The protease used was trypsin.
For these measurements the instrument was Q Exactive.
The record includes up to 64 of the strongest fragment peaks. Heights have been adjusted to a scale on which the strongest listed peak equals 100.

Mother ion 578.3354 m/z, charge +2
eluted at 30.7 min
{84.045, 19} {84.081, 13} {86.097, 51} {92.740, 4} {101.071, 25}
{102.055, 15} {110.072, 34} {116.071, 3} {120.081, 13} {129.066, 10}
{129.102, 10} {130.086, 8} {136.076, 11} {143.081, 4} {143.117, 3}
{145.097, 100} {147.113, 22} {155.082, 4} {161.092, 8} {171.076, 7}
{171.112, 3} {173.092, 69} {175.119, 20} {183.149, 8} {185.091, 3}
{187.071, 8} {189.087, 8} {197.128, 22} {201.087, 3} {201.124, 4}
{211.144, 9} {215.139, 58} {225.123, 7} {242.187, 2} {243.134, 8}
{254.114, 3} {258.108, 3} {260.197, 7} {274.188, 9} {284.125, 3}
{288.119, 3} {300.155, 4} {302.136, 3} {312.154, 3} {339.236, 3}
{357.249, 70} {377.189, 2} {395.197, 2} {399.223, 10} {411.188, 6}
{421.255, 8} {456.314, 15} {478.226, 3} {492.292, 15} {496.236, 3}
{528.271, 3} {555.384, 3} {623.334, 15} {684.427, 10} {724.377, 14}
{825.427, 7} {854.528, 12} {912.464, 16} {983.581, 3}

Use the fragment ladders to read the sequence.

The precursor m/z of 578.3354 at charge 2+ translates to a neutral mass of 1154.656 Da.

y series read C-terminus first; origin at water plus a proton (19.018):
y1 147.113: +128.095 = K
y2 260.197: +113.084 = L/I
y3 357.249: +97.052 = P
y4 456.314: +99.065 = V
y5 555.384: +99.070 = V
y6 684.427: +129.043 = E
y8 854.528: +170.101 = a gap consistent with A + V, or G + L/I
y9 983.581: +129.053 = E
Step from the final y ion to the whole peptide (MH+): 172.08 = a gap consistent with A + T

b series from the N-terminal end, starting value H+ (1.007):
b2 173.092: +172.085 = a gap consistent with A + T
b3 302.136: +129.044 = E

Reading, N- to C-terminus: [172.085 Da]E[170.101 Da]EVVPLK (unresolved stretches are given as masses). Mass does not tell L from I, so L stands for either.

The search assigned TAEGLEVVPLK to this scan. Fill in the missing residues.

TA accounts for the 172.085 gap (calc. 172.085).
GL accounts for the 170.101 gap (calc. 170.106).
The whole peptide comes to 1154.655 Da, against 1154.656 measured.

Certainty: very high
Marked peaks: immonium E-H2O 84.045, immonium K-NH3 84.081, immonium L/I 86.097, immonium E 102.055, y1-H2O 129.102, y1-NH3 130.086, int GL-CO 143.117, a2 145.097, y1 147.113, b2-H2O 155.082, int GL 171.112, b2 173.092, int PL-CO 183.149, int EG 187.071, int VP 197.128, int AE 201.087, int PL 211.144, y2-H2O 242.187, int AEG 258.108, y2 260.197, b3-H2O 284.125, int EGL 300.155, b3 302.136, y3-H2O 339.236, y3 357.249, int GLEV 399.223, y4 456.314, y9++ 492.292, y5 555.384, y6 684.427, y8 854.528, y9 983.581
Probable co-eluting peptide: EISTTMAFVR/2 at m/z 577.80, with y1 175.119, b2 243.134, y2 274.188, y3 421.255, y5 623.334, y6 724.377, y7 825.427, y8 912.464